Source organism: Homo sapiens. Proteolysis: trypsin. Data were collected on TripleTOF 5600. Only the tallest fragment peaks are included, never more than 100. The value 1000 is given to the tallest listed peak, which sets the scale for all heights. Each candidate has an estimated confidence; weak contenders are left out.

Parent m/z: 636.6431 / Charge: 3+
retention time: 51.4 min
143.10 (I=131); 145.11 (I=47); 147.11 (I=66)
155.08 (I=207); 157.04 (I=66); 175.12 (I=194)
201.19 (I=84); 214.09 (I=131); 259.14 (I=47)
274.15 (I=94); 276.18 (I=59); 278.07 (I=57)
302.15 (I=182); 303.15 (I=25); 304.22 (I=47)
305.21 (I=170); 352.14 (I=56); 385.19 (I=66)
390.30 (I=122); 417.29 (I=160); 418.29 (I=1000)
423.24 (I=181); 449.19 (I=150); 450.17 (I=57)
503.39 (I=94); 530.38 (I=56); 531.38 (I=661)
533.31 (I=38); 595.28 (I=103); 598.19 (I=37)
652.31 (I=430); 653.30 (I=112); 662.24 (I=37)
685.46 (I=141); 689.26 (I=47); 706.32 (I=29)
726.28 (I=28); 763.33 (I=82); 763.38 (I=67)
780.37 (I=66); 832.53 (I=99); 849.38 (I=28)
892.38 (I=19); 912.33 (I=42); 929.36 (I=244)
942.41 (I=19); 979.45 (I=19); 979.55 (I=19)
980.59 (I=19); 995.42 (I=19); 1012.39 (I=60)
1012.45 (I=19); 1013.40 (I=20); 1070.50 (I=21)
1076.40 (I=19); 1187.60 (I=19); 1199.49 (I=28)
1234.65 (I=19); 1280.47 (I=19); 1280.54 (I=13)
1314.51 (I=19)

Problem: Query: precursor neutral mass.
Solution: The calculation (m/z − 1.00728) × 3 returns 1906.907 Da.

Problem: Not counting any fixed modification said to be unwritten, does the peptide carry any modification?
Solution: Yes, this peptide carries an iTRAQ 8-plex tag on the N-terminus, oxidation on M6 and methylthio (MMTS) blocking on C7.

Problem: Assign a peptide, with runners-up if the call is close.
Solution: [iTRAQ8plex]-IIPGFM[Oxidation]C[Methylthio]QGGDFTR, 99%

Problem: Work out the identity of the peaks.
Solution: {"155.08": "int PG", "175.12": "y(1)", "259.14": "y(2)-NH3", "278.07": "int C[Methylthio]Q", "390.30": "a(1)", "418.29": "b(1)", "423.24": "y(3)", "449.19": "int PGFM[Oxidation]", "503.39": "a(2)", "531.38": "b(2)", "595.28": "y(5)", "652.31": "y(6)", "685.46": "b(4)", "689.26": "y(12)^2+", "763.33": "y(7)-NH3", "780.37": "y(7)", "832.53": "b(5)", "912.33": "y(8)-NH3", "929.36": "y(8)", "979.55": "b(6)", "1076.40": "y(9)", "1280.47": "y(11)"}

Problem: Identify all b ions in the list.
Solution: b1, b2, b4, b5 and b6.

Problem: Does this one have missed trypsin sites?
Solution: Count: 0.